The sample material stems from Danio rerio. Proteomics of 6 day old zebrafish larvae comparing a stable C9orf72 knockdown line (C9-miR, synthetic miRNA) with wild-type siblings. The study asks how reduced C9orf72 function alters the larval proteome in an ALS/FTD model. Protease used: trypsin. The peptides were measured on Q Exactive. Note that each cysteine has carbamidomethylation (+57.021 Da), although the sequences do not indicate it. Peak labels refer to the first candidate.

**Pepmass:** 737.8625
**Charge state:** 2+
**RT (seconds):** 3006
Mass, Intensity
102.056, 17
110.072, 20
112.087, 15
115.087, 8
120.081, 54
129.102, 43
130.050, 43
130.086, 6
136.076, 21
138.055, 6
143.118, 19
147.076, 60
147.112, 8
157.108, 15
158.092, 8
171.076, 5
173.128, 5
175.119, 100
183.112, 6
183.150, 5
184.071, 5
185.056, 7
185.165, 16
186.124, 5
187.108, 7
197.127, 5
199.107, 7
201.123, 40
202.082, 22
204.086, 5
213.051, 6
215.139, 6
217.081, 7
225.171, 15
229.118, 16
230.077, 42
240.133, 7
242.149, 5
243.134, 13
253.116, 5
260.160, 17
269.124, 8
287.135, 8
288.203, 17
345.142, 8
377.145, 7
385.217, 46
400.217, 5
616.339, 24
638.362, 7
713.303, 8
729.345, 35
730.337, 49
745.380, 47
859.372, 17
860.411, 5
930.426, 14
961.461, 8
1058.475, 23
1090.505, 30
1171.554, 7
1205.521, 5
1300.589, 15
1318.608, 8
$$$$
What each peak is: 175.119 y(1)+ +R; 616.339 y(5)+; 745.380 y(6)+ +E; 860.411 y(7)+ +D; 961.461 y(8)+ +T; 1090.505 y(9)+ +E; 1205.521 y(10)+ +D; 1318.608 y(11)+ +L; 385.217 b(3)+ +RLD; 730.337 b(6)+ +ETD; 859.372 b(7)+ +E; 930.426 b(8)+ +A; 1058.475 b(9)+ +Q; 1171.554 b(10)+ +L; 1300.589 b(11)+ +E; 157.108 y(1)-H2O+; 158.092 y(1)-NH3+; 287.135 y(2)-NH3+; 400.217 y(3)-NH3+; 713.303 b(6)-NH3+; 729.345 p-NH3++; 201.123 int LD-CO; 215.139 int LE-CO; 217.081 int TD; 229.118 int LD; 242.149 int QL; 243.134 int LE; 102.056 E immonium; 112.087 R-NH3 immonium
Proposed peptide: RLDETDEAQLER - 99%
PTMs: none
Elemental formula: C59H99N19O25
Calculated mass: 1473.7059 Da
Error: +3.0 ppm
Matched intensity: 53%
Bond coverage: 11 of 11
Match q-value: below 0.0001
From protein: Titin isoform X1 (ttn.1, A0AC58GHJ4)
Location: 867-878
Stretches of unproven order: none